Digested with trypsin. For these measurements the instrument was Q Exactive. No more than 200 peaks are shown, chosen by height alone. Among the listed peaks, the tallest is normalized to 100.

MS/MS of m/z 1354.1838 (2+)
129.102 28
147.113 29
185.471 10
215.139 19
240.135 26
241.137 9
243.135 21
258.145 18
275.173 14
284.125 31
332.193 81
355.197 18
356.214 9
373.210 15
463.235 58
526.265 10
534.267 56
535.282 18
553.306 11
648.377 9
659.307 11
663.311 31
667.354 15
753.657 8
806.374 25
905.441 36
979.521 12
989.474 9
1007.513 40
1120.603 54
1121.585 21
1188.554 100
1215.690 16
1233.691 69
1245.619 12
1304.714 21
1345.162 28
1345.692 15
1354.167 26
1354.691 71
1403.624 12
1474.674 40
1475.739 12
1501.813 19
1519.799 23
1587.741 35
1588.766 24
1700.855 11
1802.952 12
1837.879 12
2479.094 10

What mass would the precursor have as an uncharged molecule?
2706.353 Da, i.e. (m/z − 1.00728) × 2.

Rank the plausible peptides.
ELLNTLADHLLANTPADVE(+14.02)EAMGQK
Est. probability: 85%
Other contenders: none of these (confidence 15%)

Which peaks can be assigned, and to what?
y1 147.113; y2 275.173; y3 332.193; y4 463.235; y5 534.267; y6 663.311; y7 806.374; y8 905.441; y11 1188.554; y13 1403.624; y14 1474.674; y15 1587.741; y16 1700.855; y17 1837.879; b2 243.135; b3 356.214; b9 1007.513; b10 1120.603; b11 1233.691; b12 1304.714; b14 1519.799; b17 1802.952; y1-H2O 129.102; y2-NH3 258.145; b5-H2O 553.306; b6-NH3 667.354; b11-H2O 1215.690; b14-H2O 1501.813; a2 215.139; a9 979.521; precursor-H2O++ 1345.162; precursor-NH3++ 1345.692; int PAD 284.125

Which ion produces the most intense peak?
For m/z 1188.554, the assignment is y11: the last 11 residues (PADVEEAMGQK), charge 1+.

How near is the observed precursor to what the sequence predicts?
Compared with the calculated m/z (1354.1840), the error amounts to -0.1 ppm.

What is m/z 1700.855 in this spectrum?
What appears at m/z 1700.855 is y16, namely the last 16 residues (LLANTPADVEEAMGQK), charge 1+.

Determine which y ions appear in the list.
y1, y2, y3, y4, y5, y6, y7, y8, y11, y13, y14, y15, y16 and y17.